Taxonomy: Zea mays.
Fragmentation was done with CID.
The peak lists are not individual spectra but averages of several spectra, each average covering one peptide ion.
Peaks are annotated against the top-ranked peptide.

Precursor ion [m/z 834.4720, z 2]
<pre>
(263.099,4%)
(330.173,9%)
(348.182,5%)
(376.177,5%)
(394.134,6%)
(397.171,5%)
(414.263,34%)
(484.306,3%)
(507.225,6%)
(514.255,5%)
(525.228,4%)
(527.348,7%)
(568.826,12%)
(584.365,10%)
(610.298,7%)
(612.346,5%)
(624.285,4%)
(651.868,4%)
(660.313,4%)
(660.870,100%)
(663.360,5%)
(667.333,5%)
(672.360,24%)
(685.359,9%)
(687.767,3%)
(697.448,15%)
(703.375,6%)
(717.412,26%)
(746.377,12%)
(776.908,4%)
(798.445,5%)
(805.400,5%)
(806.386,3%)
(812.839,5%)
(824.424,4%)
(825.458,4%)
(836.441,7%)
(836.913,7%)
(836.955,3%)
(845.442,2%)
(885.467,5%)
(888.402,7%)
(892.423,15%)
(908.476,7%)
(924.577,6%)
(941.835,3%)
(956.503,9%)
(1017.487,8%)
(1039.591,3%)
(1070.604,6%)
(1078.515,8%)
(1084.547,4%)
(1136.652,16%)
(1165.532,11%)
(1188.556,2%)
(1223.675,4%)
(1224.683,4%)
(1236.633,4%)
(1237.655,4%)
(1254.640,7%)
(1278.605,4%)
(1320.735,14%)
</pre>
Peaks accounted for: 414.263 -> y4 | 527.348 -> y5 | 584.365 -> y6 | 697.448 -> y7 | 924.577 -> y9 | 1039.591 -> y10 | 1136.652 -> y11 | 568.826 -> y11²⁺ | 1223.675 -> y12 | 612.346 -> y12²⁺ | 1320.735 -> y13 | 660.870 -> y13²⁺ | 717.412 -> y14²⁺ | 348.182 -> b3 | 1084.547 -> b10 | 1254.640 -> b12 | 651.868 -> y13-H2O²⁺ | 330.173 -> b3-H2O | 514.255 -> b5-H2O | 1236.633 -> b12-H2O | 1237.655 -> b12-NH3 | 825.458 -> prec-H2O²⁺ | 525.228 -> internal-PSPDQ | 624.285 -> internal-PSPDQV | 1224.683 -> y12 isotope
Putative IDs:
1. FSLPSPDQVLGLPIGK - 0.99
Mods: none
Chemical formula: C78H126N18O22
Monoisotopic mass: 1666.9294 Da
Bond coverage: 10 of 15
Protein: Nitrate reductase [NADH] 1 (NNR1, P17571)